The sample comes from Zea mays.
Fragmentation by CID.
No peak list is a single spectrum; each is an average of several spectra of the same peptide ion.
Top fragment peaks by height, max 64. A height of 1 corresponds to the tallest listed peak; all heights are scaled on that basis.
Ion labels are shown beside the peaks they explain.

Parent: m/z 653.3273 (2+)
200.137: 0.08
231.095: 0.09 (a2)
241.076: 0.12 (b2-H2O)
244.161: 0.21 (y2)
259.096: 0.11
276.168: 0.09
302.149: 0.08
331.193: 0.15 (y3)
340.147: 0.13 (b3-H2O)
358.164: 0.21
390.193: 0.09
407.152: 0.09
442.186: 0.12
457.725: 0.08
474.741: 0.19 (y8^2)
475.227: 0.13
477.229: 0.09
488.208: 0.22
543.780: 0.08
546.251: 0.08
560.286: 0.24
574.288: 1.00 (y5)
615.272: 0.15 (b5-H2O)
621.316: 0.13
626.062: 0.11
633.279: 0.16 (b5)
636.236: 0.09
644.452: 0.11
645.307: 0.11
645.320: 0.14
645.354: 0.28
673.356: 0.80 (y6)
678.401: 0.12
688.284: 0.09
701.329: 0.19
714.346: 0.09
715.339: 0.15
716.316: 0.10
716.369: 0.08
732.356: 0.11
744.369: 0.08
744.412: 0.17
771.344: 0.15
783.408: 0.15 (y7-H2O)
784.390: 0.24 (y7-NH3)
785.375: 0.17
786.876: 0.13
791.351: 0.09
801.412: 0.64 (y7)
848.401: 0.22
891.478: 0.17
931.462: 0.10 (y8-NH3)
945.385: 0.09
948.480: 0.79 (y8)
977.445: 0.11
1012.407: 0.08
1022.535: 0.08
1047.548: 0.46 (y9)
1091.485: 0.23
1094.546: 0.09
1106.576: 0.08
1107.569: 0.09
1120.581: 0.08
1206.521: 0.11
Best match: EEVFQVGWSPK
Estimated confidence: 0.99
Close rivals: n/a
Modified residues: none
Molecular formula: C61H88N14O18
Calculated monoisotopic mass: 1304.6401 Da
Share of listed intensity explained: 48%
Backbone bonds with an ion: 7 of 10
Order not shown by the fragments: G7-W8, P10-K11